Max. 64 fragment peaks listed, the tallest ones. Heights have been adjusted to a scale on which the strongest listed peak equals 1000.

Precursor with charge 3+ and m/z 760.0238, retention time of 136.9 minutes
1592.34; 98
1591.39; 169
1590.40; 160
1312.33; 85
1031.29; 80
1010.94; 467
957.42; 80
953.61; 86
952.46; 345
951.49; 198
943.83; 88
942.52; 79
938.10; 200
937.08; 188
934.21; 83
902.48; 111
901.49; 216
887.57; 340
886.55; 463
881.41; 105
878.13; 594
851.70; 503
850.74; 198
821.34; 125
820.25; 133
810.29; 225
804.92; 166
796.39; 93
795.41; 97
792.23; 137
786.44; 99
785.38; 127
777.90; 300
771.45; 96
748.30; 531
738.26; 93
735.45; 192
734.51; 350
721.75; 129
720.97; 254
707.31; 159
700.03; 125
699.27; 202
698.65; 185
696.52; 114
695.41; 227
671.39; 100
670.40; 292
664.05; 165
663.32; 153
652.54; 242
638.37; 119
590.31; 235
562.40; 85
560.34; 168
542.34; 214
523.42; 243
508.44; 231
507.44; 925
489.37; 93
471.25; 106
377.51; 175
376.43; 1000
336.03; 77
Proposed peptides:
- EEFTAFLHPEEYDYMK(+229.16) (secure, 99%)
PTMs: a TMT 6/10/11-plex tag on K16; Theoretical neutral mass: 2277.0503 Da; Error: -0.3 ppm; Explained intensity: 37%; Taxon: Mus musculus; Precursor neutral mass: 2277.050 Da
Ion assignments:
1592.34; 98 = ?
1591.39; 169 = ?
1590.40; 160 = ?
1312.33; 85 = ?
1031.29; 80 = ?
1010.94; 467 = y14²⁺
957.42; 80 = b8-H2O
953.61; 86 = ?
952.46; 345 = ?
951.49; 198 = ?
943.83; 88 = ?
942.52; 79 = ?
938.10; 200 = ?
937.08; 188 = y13²⁺
934.21; 83 = ?
902.48; 111 = ?
901.49; 216 = ?
887.57; 340 = ?
886.55; 463 = y12²⁺ or b14²⁺
881.41; 105 = ?
878.13; 594 = ?
851.70; 503 = ?
850.74; 198 = ?
821.34; 125 = ?
820.25; 133 = ?
810.29; 225 = ?
804.92; 166 = b13²⁺
796.39; 93 = ?
795.41; 97 = ?
792.23; 137 = ?
786.44; 99 = ?
785.38; 127 = y4
777.90; 300 = ?
771.45; 96 = ?
748.30; 531 = ?
738.26; 93 = ?
735.45; 192 = ?
734.51; 350 = ?
721.75; 129 = ?
720.97; 254 = y9²⁺
707.31; 159 = ?
700.03; 125 = ?
699.27; 202 = ?
698.65; 185 = ?
696.52; 114 = ?
695.41; 227 = ?
671.39; 100 = y3+i
670.40; 292 = y3
664.05; 165 = ?
663.32; 153 = ?
652.54; 242 = y8²⁺ or y3-H2O
638.37; 119 = ?
590.31; 235 = ?
562.40; 85 = ?
560.34; 168 = b5-H2O
542.34; 214 = ?
523.42; 243 = ?
508.44; 231 = y2+i
507.44; 925 = y2
489.37; 93 = y2-H2O or b4-H2O
471.25; 106 = ?
377.51; 175 = y1+i
376.43; 1000 = y1
336.03; 77 = y3²⁺

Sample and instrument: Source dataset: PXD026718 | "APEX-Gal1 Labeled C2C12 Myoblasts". The biological material was derived from Mus musculus. The sample: strain: C2C12; material: myoblast cells; treatment: APEX-galectin-1 proximity labeling; extract: streptavidin enrichment of biotinylated proteins. Peptides were produced with trypsin as the protease. Precursors were fragmented using CID; instrument: Orbitrap Fusion. Fragment masses are of low resolution, good to about 0.5 m/z.